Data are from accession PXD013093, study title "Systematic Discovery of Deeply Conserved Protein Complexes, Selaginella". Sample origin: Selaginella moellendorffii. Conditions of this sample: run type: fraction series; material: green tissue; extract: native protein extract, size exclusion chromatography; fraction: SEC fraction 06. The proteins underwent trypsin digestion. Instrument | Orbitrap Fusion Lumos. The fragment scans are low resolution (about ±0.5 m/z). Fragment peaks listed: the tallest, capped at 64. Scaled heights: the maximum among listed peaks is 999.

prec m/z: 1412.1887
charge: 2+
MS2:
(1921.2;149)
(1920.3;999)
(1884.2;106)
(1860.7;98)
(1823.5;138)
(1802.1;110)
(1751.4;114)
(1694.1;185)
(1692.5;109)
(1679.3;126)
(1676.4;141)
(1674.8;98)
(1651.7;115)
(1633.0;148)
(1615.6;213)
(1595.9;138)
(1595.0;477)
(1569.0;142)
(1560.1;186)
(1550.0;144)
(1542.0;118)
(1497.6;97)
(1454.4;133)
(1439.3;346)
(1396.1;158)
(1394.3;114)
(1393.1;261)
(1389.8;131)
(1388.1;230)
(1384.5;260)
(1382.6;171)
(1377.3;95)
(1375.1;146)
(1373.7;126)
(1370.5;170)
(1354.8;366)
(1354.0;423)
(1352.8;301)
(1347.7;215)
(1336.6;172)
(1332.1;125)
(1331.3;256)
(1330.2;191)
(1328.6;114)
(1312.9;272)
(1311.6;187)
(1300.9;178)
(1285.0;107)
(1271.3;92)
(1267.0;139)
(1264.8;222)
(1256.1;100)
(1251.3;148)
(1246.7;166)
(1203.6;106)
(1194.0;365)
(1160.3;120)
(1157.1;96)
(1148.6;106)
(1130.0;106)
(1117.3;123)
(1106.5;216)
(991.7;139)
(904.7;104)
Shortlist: {"AAEEIVFGSPEVTTGAASDLQQVASM(+15.99)AK": "90%"}
Mods: oxidation on M26 | Molecular formula: C120H195N31O45S | Error: -0.6 ppm | Bond coverage: 7 of 27 | Neutral mass: 2822.363 Da | Residues the ladder does not order: A1-S9, P10-E11, G15-A16, S18-D19, L20-K28
Fragment assignments:
b_9	904.7
y_9	991.7
y_11	1194.0
y_12	1264.8
b_13-H2O	1312.9
y_14	1393.1
y_14 isotope	1394.3
b_16-H2O	1542.0
b_16	1560.1
y_16	1595.0
y_16 isotope	1595.9
y_17	1694.1
y_19	1920.3
y_19 isotope	1921.2